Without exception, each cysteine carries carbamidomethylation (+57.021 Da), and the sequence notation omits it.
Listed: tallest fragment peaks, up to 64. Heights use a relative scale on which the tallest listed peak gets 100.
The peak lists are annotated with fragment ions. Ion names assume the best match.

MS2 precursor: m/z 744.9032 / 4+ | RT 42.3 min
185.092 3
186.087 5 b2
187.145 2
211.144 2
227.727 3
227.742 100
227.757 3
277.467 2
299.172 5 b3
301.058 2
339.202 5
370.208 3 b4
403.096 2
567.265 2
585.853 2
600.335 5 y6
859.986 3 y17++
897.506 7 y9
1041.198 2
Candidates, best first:
- NAIAITNISSSDAPLQPLVSSPSLPAAVDK (60%)
- something unlisted (40%)
Observed mass: 2975.584 Da

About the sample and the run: Protease for the digest: trypsin. MS/MS fragmentation: HCD.